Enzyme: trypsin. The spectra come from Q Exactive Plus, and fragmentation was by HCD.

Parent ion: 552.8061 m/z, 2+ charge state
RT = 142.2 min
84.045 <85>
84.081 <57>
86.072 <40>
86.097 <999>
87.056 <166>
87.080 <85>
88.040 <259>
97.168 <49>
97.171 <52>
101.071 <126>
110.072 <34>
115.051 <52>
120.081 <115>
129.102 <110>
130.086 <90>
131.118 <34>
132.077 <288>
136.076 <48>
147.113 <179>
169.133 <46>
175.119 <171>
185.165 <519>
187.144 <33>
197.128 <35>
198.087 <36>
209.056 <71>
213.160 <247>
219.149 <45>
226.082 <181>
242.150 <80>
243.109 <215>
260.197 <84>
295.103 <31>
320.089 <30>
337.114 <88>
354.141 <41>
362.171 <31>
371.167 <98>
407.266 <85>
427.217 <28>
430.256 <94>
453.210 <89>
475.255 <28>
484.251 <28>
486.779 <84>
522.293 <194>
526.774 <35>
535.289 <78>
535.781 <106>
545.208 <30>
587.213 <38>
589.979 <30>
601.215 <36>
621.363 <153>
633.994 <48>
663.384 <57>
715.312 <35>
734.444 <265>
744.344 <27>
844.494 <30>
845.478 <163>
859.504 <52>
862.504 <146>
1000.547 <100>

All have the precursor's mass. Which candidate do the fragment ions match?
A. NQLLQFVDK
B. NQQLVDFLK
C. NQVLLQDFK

Answer: B (NQQLVDFLK). How many b and y ions match? 3 for A, 10 for B and 3 for C.

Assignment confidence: 99%
Interpreted peaks:
84.05  immonium Q-NH3
84.08  immonium K-NH3
86.10  immonium L/I
87.06  a1+
88.04  immonium D
101.07  immonium Q
120.08  immonium F
129.10  y1-H2O+
130.09  y1-NH3+
147.11  y1+
185.17  int. LV-CO
213.16  int. LV
226.08  b2-NH3+
242.15  int. QL
243.11  b2+
260.20  y2+
354.14  b3-NH3+
362.17  int. VDF
371.17  b3+
407.27  y3+
475.26  int. LVDF
484.25  b4+
486.78  y8-H2O++
522.29  y4+
621.36  y5+
734.44  y6+
844.49  y7-H2O+
845.48  y7-NH3+
862.50  y7+